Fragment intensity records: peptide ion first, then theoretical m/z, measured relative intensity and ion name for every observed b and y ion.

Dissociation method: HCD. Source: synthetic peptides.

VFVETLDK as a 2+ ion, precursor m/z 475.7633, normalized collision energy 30
147.113 26 y(1)
247.144 38 b(2)
262.140 13 y(2)
375.224 8 y(3)
475.255 100 b(4)
605.314 36 y(5)
704.383 89 y(6)
851.451 34 y(7)

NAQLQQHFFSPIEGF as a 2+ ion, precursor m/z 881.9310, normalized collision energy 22
166.086 16 y(1)
186.087 3 b(2)
223.108 8 y(2)
314.146 19 b(3)
352.150 30 y(3)
427.230 26 b(4)
484.241 6 b(8)^2
555.289 7 b(5)
557.775 3 b(9)^2
562.287 100 y(5)
601.291 10 b(10)^2
649.319 54 y(6)
649.817 22 b(11)^2
683.347 5 b(6)
706.359 26 b(12)^2
770.881 94 b(13)^2
789.391 13 y(13)^2
796.388 3 y(7)
799.392 39 b(14)^2
820.406 6 b(7)
824.910 2 y(14)^2
943.456 3 y(8)
967.474 11 b(8)
1080.515 7 y(9)
1114.543 67 b(9)
1201.575 95 b(10)
1208.573 7 y(10)
1336.632 9 y(11)
1411.712 37 b(12)
1449.716 6 y(12)
1540.754 2 b(13)
1577.775 2 y(13)

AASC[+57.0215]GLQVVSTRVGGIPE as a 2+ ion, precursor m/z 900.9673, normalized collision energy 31
143.081 4 b(2)
148.060 1 y(1)
230.114 2 b(3)
245.113 100 y(2)
358.197 1 y(3)
447.166 3 b(5)
560.250 6 b(6)
615.817 1 b(12)^2
688.308 5 b(7)
722.372 1 b(15)^2
727.410 5 y(7)
787.377 5 b(8)
828.457 7 y(8)
886.445 1 b(9)
915.489 32 y(9)
1014.558 40 y(10)
1113.626 25 y(11)
1230.626 3 b(12)
1241.685 22 y(12)
1329.694 2 b(13)
1354.769 4 y(13)
1386.716 2 b(14)
1411.790 9 y(14)
1443.737 4 b(15)
1556.821 16 b(16)
1571.821 1 y(15)
1658.853 1 y(16)

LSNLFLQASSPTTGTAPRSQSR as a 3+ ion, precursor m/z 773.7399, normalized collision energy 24
175.119 1 y(1)
201.123 3 b(2)
315.166 27 b(3)
428.250 19 b(4)
477.242 4 y(4)
530.778 1 y(10)^2
575.319 20 b(5)
629.829 22 y(12)^2
673.345 22 y(13)^2
688.403 11 b(6)
716.861 65 y(14)^2
752.379 94 y(15)^2
816.408 100 y(16)^2
872.950 98 y(17)^2
887.499 5 b(8)
946.485 73 y(18)^2
959.502 1 y(9)
974.531 2 b(9)
1003.027 9 y(19)^2
1060.048 3 y(20)^2
1060.549 4 y(10)
1103.564 3 y(21)^2

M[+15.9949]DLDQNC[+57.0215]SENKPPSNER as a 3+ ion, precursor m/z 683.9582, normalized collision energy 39
175.119 11 y(1)
263.070 21 b(2)
301.648 3 y(5)^2
304.162 3 y(2)
350.175 9 y(6)^2
376.154 8 b(3)
418.204 2 y(3)
505.237 5 y(4)
579.281 1 y(10)^2
602.289 30 y(5)
619.239 1 b(5)
659.296 2 y(11)^2
699.342 100 y(6)
780.347 1 y(13)^2
827.437 7 y(7)
941.480 7 y(8)
1070.522 4 y(9)
1157.555 6 y(10)
1317.585 3 y(11)
1431.628 2 y(12)

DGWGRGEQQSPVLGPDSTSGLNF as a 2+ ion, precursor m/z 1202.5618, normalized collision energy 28
166.086 2 y(1)
280.129 21 y(2)
359.135 1 b(3)
393.213 2 y(3)
450.235 2 y(4)
537.267 8 y(5)
572.258 9 b(5)
599.765 1 b(11)^2
629.279 3 b(6)
638.314 6 y(6)
649.300 2 b(12)^2
705.842 2 b(13)^2
725.346 6 y(7)
734.352 2 b(14)^2
758.322 18 b(7)
782.879 1 b(15)^2
840.373 1 y(8)
840.392 1 b(16)^2
883.908 3 b(17)^2
886.380 16 b(8)
934.432 1 b(18)^2
937.426 28 y(9)
977.948 1 b(19)^2
994.448 54 y(10)
1006.459 3 b(20)^2
1014.439 35 b(9)
1023.498 2 y(20)^2
1063.001 3 b(21)^2
1101.471 65 b(10)
1107.532 24 y(11)
1198.524 2 b(11)
1206.600 1 y(12)
1297.592 62 b(12)
1303.653 17 y(13)
1390.685 5 y(14)
1410.676 100 b(13)
1467.698 38 b(14)
1564.750 2 b(15)
1679.777 9 b(16)
1766.809 3 b(17)
1867.857 3 b(18)
1954.889 2 b(19)

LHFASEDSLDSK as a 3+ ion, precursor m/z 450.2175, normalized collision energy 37
147.113 28 y(1)
231.632 1 y(4)^2
234.145 84 y(2)
251.150 100 b(2)
275.148 2 y(5)^2
349.172 50 y(3)
398.219 65 b(3)
462.256 18 y(4)
469.256 14 b(4)
549.288 25 y(5)
556.288 8 b(5)
664.315 15 y(6)
685.330 3 b(6)
793.357 1 y(7)
800.357 2 b(7)

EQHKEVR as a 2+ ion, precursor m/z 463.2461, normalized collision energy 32
175.119 24 y(1)
258.108 6 b(2)
274.187 61 y(2)
334.696 100 y(5)^2
395.167 9 b(3)
398.725 4 y(6)^2
403.230 45 y(3)
523.262 2 b(4)
531.325 78 y(4)
652.305 8 b(5)
668.384 69 y(5)
751.373 4 b(6)
796.442 1 y(6)

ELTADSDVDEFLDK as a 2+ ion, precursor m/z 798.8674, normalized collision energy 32
147.113 23 y(1)
243.134 53 b(2)
262.140 39 y(2)
344.182 15 b(3)
375.224 36 y(3)
522.292 53 y(4)
530.246 4 b(5)
534.248 2 y(9)^2
651.335 34 y(5)
766.362 80 y(6)
865.430 36 y(7)
980.457 34 y(8)
1067.489 76 y(9)
1182.516 100 y(10)
1253.553 53 y(11)
1354.601 54 y(12)

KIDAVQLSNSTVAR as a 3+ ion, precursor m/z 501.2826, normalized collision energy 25
173.116 1 y(3)^2
175.119 6 y(1)
223.640 1 y(4)^2
242.186 2 b(2)
246.156 12 y(2)
264.163 7 b(5)^2
267.156 3 y(5)^2
324.177 5 y(6)^2
328.192 49 b(6)^2
345.224 27 y(3)
357.213 4 b(3)
367.693 6 y(7)^2
384.734 16 b(7)^2
424.235 6 y(8)^2
428.250 43 b(4)
446.272 40 y(4)
485.272 2 b(9)^2
488.265 4 y(9)^2
527.319 69 b(5)
528.788 12 b(10)^2
533.304 62 y(5)
537.799 1 y(10)^2
647.347 90 y(6)
655.377 100 b(6)
687.373 1 y(13)^2
734.379 73 y(7)
768.461 34 b(7)
847.463 27 y(8)
855.493 9 b(8)
969.536 3 b(9)
975.522 1 y(9)
1056.568 1 b(10)
1157.616 1 b(11)

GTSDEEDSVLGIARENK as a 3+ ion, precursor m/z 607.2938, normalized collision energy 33
131.081 37 y(2)^2
147.113 6 y(1)
159.076 28 b(2)
261.156 13 y(2)
361.135 2 b(4)
365.714 2 y(6)^2
390.198 1 y(3)
394.225 12 y(7)^2
450.767 22 y(8)^2
500.301 7 y(9)^2
543.817 21 y(10)^2
546.299 8 y(4)
601.330 29 y(11)^2
617.337 36 y(5)
665.852 32 y(12)^2
730.373 37 y(13)^2
787.442 100 y(7)
787.886 25 y(14)^2
831.402 55 y(15)^2
900.526 72 y(8)
999.595 11 y(9)
1086.627 12 y(10)
1201.654 9 y(11)
1330.696 1 y(12)

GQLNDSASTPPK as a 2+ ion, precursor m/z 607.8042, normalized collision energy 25
147.113 2 y(1)
186.087 100 b(2)
244.166 10 y(2)
299.171 24 b(3)
341.218 98 y(3)
413.214 4 b(4)
442.266 8 y(4)
458.722 1 y(9)^2
515.264 22 y(10)^2
528.241 4 b(5)
529.298 10 y(5)
579.293 3 y(11)^2
600.335 11 y(6)
615.273 1 b(6)
686.310 2 b(7)
687.367 22 y(7)
773.342 1 b(8)
802.394 31 y(8)
874.390 8 b(9)
916.437 79 y(9)
971.443 1 b(10)
1029.521 83 y(10)
1068.496 1 b(11)

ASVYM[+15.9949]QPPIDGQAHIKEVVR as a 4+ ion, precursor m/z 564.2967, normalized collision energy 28
159.076 9 b(2)
175.119 3 y(1)
258.145 3 b(3)
373.256 1 y(3)
417.898 1 y(11)^3
421.208 5 b(4)
440.772 2 y(7)^2
476.290 4 y(8)^2
487.944 9 y(13)^3
502.298 4 y(4)
520.295 81 y(14)^3
540.320 1 y(9)^2
568.244 6 b(5)
568.830 35 y(10)^2
611.993 5 y(16)^3
626.344 100 y(11)^2
630.393 7 y(5)
661.000 8 b(18)^3
666.347 9 y(17)^3
682.886 31 y(12)^2
694.023 1 b(19)^3
696.302 26 b(6)
731.412 84 y(13)^2
743.477 4 y(6)
779.939 94 y(14)^2
793.355 9 b(7)
843.968 6 y(15)^2
880.536 5 y(7)
917.486 1 y(16)^2
951.573 4 y(8)
1136.653 2 y(10)